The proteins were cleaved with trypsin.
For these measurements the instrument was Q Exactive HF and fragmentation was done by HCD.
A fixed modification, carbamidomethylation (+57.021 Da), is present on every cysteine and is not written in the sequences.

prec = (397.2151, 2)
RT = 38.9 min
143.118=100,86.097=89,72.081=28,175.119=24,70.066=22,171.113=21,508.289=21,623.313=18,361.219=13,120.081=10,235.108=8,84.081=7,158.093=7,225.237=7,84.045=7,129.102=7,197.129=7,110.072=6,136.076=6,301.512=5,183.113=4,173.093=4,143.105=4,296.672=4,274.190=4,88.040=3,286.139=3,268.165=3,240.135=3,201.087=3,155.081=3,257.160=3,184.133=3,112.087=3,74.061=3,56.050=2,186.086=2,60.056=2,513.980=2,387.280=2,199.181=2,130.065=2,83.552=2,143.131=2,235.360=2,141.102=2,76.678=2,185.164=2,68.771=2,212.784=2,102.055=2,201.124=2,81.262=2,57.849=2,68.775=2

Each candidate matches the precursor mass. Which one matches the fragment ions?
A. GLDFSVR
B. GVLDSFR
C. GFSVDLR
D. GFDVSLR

Best fit: A

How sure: very strong, 99%
Peak labels: 175.119: y1, 274.190: y2, 361.219: y3, 508.289: y4, 623.313: y5, 171.113: b2, 286.139: b3, 158.093: y1-NH3, 257.160: y2-NH3, 143.118: a2, 235.108: int(FS), 72.081: imm(V), 86.097: imm(L/I), 88.040: imm(D), 112.087: imm(R-NH3), 120.081: imm(F)